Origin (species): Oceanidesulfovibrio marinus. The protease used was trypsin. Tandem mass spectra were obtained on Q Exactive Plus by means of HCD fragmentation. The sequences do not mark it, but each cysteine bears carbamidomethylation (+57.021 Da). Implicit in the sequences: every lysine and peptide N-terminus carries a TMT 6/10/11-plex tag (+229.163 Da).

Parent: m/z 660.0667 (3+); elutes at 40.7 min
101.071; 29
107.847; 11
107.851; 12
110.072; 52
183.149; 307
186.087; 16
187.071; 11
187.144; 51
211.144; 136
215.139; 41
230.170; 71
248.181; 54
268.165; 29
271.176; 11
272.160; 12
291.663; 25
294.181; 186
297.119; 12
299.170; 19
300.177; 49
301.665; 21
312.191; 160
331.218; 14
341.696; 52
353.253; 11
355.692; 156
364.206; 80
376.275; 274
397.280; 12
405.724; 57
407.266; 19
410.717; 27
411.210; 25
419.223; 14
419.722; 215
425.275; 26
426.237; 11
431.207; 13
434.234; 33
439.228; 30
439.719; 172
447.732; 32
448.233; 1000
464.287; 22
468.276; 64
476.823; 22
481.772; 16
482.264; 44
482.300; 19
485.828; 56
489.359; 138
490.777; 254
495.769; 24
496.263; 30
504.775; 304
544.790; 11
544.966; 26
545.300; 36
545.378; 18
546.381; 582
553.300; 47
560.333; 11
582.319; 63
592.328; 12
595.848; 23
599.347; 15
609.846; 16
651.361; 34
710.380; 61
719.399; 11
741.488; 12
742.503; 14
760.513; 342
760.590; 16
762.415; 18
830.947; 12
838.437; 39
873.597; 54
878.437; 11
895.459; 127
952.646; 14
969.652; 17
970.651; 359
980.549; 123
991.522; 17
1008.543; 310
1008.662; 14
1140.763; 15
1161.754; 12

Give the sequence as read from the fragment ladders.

Precursor record: m/z 660.0667 | charge 3+ | neutral mass 1977.178 Da.

The y-ion series, read from the C-terminus, with a start of 19.018 (water plus a proton):
y1 376.275: +357.257 = K(+229.16)
y2 489.359: +113.084 = L/I
y3 546.381: +57.022 = G
y5 760.513: +214.132 = a gap, perhaps L/I + T
y6 873.597: +113.084 = L/I
y7 970.651: +97.054 = P
y9 1140.763: +170.112 = a gap, perhaps A + V, or G + L/I
Step from the final y ion to the whole peptide (MH+): 837.42 = a gap, left open

Start at 1.007 (a proton) and follow the b series from the N-terminus:
b1 331.218: +330.211 = T with the terminal +229.16
b2 468.276: +137.058 = H
b3 582.319: +114.043 = N
b4 710.380: +128.061 = Q
b5 838.437: +128.057 = Q
b6 895.459: +57.022 = G
b7 1008.543: +113.084 = L/I

What the steps support is THNQQGLPL<214.132>GLK; they leave the rest open. I and L are not distinguished.

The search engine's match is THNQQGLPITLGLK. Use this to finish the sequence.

Gap 214.132 -> TL (214.132)
The peptide's calculated mass is 1977.178 Da.

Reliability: near certain
Matched peaks: {"376.28": "y1", "489.36": "y2", "546.38": "y3", "760.51": "y5", "873.60": "y6", "970.65": "y7", "485.83": "y7 2+", "1140.76": "y9", "331.22": "b1", "468.28": "b2", "582.32": "b3", "291.66": "b3 2+", "710.38": "b4", "355.69": "b4 2+", "838.44": "b5", "419.72": "b5 2+", "895.46": "b6", "448.23": "b6 2+", "1008.54": "b7", "504.78": "b7 2+", "553.30": "b8 2+", "609.85": "b9 2+", "742.50": "y5-H2O", "952.65": "y7-H2O", "476.82": "y7-H2O 2+", "410.72": "b5-H2O 2+", "411.21": "b5-NH3 2+", "878.44": "b6-NH3", "439.23": "b6-H2O 2+", "439.72": "b6-NH3 2+", "991.52": "b7-NH3", "495.77": "b7-H2O 2+", "496.26": "b7-NH3 2+", "544.79": "b8-NH3 2+", "651.36": "b10-H2O 2+", "980.55": "a7", "183.15": "LP-CO internal", "186.09": "QG internal", "187.14": "IT-CO internal", "211.14": "LP internal", "215.14": "IT internal", "268.17": "GLP internal", "272.16": "TLG internal", "294.18": "PIT-H2O internal", "299.17": "QGL internal", "312.19": "PIT internal", "425.28": "LPIT internal", "482.30": "PITLG internal", "101.07": "imm Q", "110.07": "imm H", "230.17": "whole tag"}